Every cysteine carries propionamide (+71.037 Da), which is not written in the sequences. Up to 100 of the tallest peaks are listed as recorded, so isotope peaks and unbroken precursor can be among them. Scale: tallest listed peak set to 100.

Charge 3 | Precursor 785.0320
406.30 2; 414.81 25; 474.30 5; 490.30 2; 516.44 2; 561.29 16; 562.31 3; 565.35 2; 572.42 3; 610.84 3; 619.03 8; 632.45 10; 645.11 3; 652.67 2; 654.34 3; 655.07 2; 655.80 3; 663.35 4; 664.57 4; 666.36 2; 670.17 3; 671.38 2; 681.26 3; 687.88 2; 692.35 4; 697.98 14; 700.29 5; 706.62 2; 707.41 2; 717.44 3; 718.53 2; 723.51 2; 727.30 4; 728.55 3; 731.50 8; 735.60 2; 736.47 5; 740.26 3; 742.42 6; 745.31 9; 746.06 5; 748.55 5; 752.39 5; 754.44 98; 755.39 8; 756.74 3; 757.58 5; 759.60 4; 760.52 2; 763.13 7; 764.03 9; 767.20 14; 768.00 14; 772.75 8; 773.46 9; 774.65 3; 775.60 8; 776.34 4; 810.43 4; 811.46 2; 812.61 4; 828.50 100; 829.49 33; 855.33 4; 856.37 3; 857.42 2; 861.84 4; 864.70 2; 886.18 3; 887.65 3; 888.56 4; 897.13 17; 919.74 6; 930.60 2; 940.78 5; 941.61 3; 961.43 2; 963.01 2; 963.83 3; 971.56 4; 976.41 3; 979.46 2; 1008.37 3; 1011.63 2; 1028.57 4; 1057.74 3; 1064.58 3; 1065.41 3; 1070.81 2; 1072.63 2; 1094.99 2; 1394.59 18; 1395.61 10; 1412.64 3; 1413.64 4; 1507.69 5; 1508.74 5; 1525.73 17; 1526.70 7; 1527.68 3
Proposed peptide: DGTEIEGATSNSYSIPVASPSDR
Match confidence: firm
Mods: none
Monoisotopic mass: 2352.0717 Da
Precursor error: +1.0 ppm
Bonds covered: 10 of 22
Neutral mass: 2352.074 Da
Labelled peaks: 414.81 y8(2+); 474.30 y4; 516.44 b5; 561.29 y5; 562.31 y5 13C; 632.45 y6; 663.35 b13(2+); 697.98 b14-18(2+); 731.50 y7; 754.44 b15-18(2+); 773.46 b8; 774.65 b8 13C; 828.50 y8; 829.49 y8 13C; 897.13 b18(2+); 961.43 b10; 1011.63 y10-17; 1028.57 y10; 1394.59 b14-18; 1395.61 b14-18 13C; 1412.64 b14; 1413.64 b14 13C; 1525.73 b15; 1526.70 b15 13C

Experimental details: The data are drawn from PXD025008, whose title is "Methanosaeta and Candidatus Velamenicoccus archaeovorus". Sample details: run type: fraction series; organism: Methanosaeta and Candidatus Velamenicoccus archaeovorus (enrichment culture); material: cells; medium: methanogenic medium with limonene as carbon source; fraction: gel slice 01. The protease here was trypsin. Instrument and fragmentation method: LTQ Orbitrap Velos, CID. The fragment scans are low resolution (about ±0.5 m/z).